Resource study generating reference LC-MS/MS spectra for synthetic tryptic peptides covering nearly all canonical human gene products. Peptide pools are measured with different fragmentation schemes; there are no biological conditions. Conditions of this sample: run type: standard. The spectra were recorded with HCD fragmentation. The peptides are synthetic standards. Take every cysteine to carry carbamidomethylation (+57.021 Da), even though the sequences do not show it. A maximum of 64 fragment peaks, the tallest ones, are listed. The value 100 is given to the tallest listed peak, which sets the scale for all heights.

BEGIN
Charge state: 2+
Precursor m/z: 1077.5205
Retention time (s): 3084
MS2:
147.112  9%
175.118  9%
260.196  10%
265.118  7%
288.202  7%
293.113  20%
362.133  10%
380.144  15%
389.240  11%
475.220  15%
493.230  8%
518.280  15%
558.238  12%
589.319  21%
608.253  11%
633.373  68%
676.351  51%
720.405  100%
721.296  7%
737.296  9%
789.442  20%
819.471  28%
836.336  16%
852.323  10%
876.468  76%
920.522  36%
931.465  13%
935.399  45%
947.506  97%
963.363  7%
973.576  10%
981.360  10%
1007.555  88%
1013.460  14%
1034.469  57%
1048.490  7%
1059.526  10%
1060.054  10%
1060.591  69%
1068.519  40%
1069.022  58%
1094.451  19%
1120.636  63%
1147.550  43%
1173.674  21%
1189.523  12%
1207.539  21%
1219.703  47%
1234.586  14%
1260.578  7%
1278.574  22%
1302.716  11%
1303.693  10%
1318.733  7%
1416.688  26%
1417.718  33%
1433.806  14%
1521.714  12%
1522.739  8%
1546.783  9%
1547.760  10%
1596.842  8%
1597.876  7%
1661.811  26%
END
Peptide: YESIDEDELLASLSAEELK
Chance of being right: 0.99
Modifications: none | Elemental formula: C93H148N20O38 | Monoisotopic mass: 2153.0263 Da | Error: +0.0 ppm | Bonds covered: 17 of 18 | Measured neutral mass: 2153.026 Da
What each peak is: y1 (147.112) | y2 (260.196) | a2 (265.118) | b2 (293.113) | b3-18 (362.133) | b3 (380.144) | y3 (389.240) | b4-18 (475.220) | b4 (493.230) | y4 (518.280) | y5 (589.319) | b5 (608.253) | y6 (676.351) | b6 (737.296) | y7 (789.442) | b7 (852.323) | y8 (876.468) | y17^2+ (931.465) | y9 (947.506) | b8-18 (963.363) | b8 (981.360) | y10 (1060.591) | precursor-18^2+ (1068.519) | precursor-18^2+ isotope (1069.022) | b9 (1094.451) | y11 (1173.674) | b10-18 (1189.523) | b10 (1207.539) | b11-18 (1260.578) | b11 (1278.574) | y12 (1302.716) | y14 (1546.783) | y15 (1661.811)
Probably mixed in: AEVEEYDVVISTVSPTFIR [z=2] - y1 (175.118) | y2 (288.202) | b5 (558.238) | y5 (633.373) | y6 (720.405) | y7 (819.471) | b7 (836.336) | y8 (920.522) | b8 (935.399) | y9 (1007.555) | b9 (1034.469) | y10 (1120.636) | b10 (1147.550) | y11 (1219.703) | b11 (1234.586) | y13 (1433.806)